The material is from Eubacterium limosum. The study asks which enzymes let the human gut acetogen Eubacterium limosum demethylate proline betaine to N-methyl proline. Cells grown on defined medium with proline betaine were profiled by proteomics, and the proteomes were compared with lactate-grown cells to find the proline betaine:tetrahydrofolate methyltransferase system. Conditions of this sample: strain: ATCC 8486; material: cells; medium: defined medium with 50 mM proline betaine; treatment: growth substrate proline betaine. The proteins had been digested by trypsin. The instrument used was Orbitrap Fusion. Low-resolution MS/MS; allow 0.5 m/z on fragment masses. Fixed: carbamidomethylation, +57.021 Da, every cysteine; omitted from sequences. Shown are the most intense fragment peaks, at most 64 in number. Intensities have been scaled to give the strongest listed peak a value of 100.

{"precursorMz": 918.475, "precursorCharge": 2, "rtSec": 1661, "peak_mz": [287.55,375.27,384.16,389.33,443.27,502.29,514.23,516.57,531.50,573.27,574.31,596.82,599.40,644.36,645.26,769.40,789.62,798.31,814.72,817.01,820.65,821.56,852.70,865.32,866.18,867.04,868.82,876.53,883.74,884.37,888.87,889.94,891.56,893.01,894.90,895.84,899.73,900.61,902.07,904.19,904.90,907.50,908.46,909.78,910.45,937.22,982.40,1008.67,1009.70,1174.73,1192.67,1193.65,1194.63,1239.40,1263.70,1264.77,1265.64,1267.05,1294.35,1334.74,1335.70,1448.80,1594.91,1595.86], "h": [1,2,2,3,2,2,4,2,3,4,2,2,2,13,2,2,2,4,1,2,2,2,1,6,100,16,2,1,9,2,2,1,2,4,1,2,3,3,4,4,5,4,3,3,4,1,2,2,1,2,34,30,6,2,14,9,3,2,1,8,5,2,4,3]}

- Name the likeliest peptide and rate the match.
  LQFIAAPSTSGTASEVTR
Confidence in the match: 99%
Alternative assignments: -

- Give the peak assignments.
  - y3, 375.27
- y8, 820.65
- y9, 907.50
- y12, 1192.67
- y13, 1263.70
- y14, 1334.74
- y16, 1594.91
- b3, 389.33
- b6 or y6-H2O, 644.36
- p-H2O++, 909.78
- y9 isotope, 908.46
- y12 isotope, 1193.65
- y13 isotope, 1264.77
- y14 isotope, 1335.70
- y16 isotope, 1595.86